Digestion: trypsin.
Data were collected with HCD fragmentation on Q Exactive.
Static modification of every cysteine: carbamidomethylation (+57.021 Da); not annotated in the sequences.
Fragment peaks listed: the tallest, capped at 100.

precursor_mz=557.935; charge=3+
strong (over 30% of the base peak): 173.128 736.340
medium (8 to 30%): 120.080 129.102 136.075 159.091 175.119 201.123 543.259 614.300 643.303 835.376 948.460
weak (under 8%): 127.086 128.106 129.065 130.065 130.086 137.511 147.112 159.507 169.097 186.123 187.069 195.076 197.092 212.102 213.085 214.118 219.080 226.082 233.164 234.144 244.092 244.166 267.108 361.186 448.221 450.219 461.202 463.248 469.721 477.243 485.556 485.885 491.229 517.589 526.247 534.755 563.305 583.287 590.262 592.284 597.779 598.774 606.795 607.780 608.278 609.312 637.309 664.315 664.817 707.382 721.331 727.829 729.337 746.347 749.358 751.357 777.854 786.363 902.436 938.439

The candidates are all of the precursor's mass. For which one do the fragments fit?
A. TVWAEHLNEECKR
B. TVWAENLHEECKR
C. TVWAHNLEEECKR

A fits best. In terms of matched b and y ions, the counts are 11 for A, 9 for B and 8 for C.

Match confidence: almost certain, 99%
Peaks accounted for:
159.09	imm W
173.13	a2
175.12	y1
201.12	b2
226.08	internal NE-H2O
244.09	internal NE
267.11	internal EH
463.25	y3
491.23	y11^3
534.76	y8-NH3^2
543.26	y8^2
592.28	y4
598.77	y9-H2O^2
607.78	y9^2
608.28	y9^2+i
643.30	y10^2
721.33	y5
727.83	y11-NH3^2
736.34	y11^2
835.38	y6
948.46	y7